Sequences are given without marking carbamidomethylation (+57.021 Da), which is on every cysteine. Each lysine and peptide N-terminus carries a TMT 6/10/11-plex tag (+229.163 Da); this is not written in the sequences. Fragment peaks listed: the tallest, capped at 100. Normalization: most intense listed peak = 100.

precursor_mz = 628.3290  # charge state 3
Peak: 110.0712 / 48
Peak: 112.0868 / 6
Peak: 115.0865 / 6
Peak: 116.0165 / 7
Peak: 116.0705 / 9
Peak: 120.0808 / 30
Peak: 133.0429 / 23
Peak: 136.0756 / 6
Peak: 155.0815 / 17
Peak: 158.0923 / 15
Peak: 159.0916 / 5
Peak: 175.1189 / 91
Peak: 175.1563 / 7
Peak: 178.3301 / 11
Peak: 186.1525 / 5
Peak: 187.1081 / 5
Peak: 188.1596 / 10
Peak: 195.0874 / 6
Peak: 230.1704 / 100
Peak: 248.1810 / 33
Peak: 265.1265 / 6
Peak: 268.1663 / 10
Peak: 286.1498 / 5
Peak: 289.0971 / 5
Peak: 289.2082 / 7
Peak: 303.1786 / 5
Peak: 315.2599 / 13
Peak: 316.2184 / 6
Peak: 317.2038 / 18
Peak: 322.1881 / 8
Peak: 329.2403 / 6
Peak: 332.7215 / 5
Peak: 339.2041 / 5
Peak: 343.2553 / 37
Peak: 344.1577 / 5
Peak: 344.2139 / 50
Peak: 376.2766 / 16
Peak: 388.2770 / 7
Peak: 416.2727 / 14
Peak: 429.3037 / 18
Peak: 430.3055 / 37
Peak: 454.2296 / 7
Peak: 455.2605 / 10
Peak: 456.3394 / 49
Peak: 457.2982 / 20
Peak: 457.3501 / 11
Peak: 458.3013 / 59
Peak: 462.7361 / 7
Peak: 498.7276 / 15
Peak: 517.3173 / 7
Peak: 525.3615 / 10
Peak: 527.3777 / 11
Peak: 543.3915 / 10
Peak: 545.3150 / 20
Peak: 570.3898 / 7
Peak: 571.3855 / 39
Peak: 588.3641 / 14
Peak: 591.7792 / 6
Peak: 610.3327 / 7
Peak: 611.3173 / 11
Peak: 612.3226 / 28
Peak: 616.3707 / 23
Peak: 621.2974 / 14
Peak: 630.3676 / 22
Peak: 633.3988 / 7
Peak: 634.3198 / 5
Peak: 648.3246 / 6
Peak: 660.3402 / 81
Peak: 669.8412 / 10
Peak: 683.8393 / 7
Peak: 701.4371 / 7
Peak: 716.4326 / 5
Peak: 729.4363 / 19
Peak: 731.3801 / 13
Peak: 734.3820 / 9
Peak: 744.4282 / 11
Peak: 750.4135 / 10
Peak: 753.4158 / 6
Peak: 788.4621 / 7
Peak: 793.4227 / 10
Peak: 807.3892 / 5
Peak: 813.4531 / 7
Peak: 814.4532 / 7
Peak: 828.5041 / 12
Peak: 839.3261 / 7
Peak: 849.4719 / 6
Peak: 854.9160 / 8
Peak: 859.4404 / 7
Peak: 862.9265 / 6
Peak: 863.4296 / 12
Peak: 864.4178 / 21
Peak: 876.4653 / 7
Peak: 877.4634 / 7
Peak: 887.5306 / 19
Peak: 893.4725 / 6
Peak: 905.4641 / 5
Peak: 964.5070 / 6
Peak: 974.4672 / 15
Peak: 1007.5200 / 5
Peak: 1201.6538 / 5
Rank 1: SVEDAQDVSLALTQR + a sodium ion in place of a proton (+21.982 Da) (site open) (confidence 90%)
Annotated peaks: cleaved tag 230.17, y1 175.12, b4 660.34, y11 2+ 612.32, b3 545.32, y8 887.53, b1 317.20, y1-NH3 158.09, b2 416.27, b5 731.38, y12 2+ 669.84, a2 388.28, y6 701.44, b6 859.44, y7 788.46, y4 517.32, a1 289.21, R-NH3 immonium 112.09, y9-NH3 1007.52, y2 303.18, y2-NH3 286.15

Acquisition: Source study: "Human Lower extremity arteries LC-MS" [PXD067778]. The sample was taken from Homo sapiens. Peptides were generated by digestion with trypsin. Fragmentation was carried out by HCD, with TripleTOF 5600 as the instrument.